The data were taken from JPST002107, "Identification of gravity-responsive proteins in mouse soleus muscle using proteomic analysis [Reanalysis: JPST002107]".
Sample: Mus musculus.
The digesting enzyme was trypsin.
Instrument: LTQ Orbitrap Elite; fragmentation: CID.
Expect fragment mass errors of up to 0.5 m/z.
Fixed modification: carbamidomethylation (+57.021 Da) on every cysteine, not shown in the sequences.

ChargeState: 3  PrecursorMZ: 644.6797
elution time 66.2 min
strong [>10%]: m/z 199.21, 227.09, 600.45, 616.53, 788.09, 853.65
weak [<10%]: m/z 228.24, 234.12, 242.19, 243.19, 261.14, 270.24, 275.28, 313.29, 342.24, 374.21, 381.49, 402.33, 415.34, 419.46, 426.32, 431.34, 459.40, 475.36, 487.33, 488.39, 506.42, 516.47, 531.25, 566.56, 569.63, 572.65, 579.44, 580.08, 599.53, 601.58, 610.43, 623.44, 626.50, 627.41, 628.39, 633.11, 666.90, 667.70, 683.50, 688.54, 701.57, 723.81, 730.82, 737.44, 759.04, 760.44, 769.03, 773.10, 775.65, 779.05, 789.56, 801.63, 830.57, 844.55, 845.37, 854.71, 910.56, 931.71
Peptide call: LIMELTGGGRESSGLNLGK (confidence 99%)
Molecular formula: C81H142N24O28S; Theoretical neutral mass: 1931.0146 Da; Precursor error: +1.4 ppm; Matched intensity: 57%; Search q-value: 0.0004; Protein's organism: Mus musculus; Order taken from the database: G7-E11, S13-K19
Peak labels: y7 = 688.54, y8 = 775.65, y13 2+ = 616.53, y16 2+ = 788.09, y17 2+ = 853.65, b2 = 227.09, b4 = 487.33, b5 = 600.45, b6 = 701.57, a2 = 199.21, b4 M+1 = 488.39